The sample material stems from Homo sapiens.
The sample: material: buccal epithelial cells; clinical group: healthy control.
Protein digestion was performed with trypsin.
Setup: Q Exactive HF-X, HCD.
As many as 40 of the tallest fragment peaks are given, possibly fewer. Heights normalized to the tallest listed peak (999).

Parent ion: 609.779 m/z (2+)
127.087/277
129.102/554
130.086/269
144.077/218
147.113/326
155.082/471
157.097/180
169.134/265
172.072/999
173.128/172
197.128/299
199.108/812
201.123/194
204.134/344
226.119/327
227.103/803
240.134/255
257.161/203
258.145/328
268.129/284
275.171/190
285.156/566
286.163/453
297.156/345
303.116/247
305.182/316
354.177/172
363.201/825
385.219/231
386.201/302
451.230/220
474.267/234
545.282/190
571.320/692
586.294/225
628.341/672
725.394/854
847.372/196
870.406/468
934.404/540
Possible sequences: {"NGLSNM(+15.99)GSHTGK": "almost certain"}
PTMs: oxidation on M6
Elemental formula: C47H79N17O19S
Theoretical neutral mass: 1217.5459 Da
Matched intensity: 40%
Cleavages seen: 7 of 11
Source protein: Suprabasin (SBSN, Q6UWP8)
Position in protein: 70-81
Neutral mass: 1217.543 Da
Specificity: one end was not made by the enzyme
Stretches of unproven order: N1-G2, N5-M6, G7-H9
Fragment matches: 147.11 y1; 204.13 y2; 305.18 y3; 586.29 y6; 847.37 y8; 934.40 y9; 172.07 b2; 285.16 b3; 129.10 y1-H2O; 130.09 y1-NH3; 870.41 y9-CH4SO; 268.13 b3-NH3; 354.18 b4-H2O; 144.08 a2; 257.16 a3; 240.13 internal GLS-H2O; 258.15 internal GLS